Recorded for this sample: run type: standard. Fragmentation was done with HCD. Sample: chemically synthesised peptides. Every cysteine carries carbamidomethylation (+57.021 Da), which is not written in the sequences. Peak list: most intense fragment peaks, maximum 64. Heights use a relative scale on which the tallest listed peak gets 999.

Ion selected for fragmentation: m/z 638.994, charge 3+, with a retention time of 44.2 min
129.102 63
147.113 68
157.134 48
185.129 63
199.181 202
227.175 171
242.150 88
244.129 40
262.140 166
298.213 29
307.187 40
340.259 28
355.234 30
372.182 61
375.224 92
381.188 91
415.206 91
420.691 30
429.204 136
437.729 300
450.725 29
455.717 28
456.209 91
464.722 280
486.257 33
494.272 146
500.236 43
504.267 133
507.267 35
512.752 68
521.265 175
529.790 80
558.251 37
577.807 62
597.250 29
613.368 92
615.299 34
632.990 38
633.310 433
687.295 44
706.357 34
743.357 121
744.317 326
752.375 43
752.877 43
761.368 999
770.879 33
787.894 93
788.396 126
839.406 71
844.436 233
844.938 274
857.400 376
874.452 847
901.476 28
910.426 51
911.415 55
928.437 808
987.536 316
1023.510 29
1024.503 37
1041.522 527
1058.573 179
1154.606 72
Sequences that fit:
  DKANEEGLALLQEEIDK | confident, 99%
Modifications: none | Explained intensity: 85% | Bonds covered: 13 of 16 | Observed mass: 1913.960 Da
Labelled peaks:
  129.102 y1-H2O
  147.113 y1
  157.134 internal LA-CO
  185.129 internal LA
  199.181 internal LL-CO
  227.175 internal LL
  242.150 internal LQ
  244.129 b2
  262.140 y2
  298.213 internal LAL
  355.234 internal LLQ
  372.182 y6-H2O++
  375.224 y3
  381.188 y6++
  420.691 b8-NH3++
  437.729 y7++
  455.717 b9-H2O++
  456.209 b9-NH3++
  464.722 b9++
  486.257 y4-H2O
  494.272 y8++
  500.236 internal LQEE
  504.267 y4
  512.752 b10-NH3++
  521.265 b10++
  529.790 y9++
  558.251 b5
  577.807 b11++
  615.299 y5-H2O
  632.990 prec-H2O+++
  633.310 y5
  687.295 b6
  706.357 b13++
  743.357 y6-H2O
  744.317 b7
  761.368 y6
  770.879 b14++
  857.400 b8
  874.452 y7
  910.426 b9-H2O
  911.415 b9-NH3
  928.437 b9
  987.536 y8
  1023.510 b10-H2O
  1024.503 b10-NH3
  1041.522 b10
  1058.573 y9
  1154.606 b11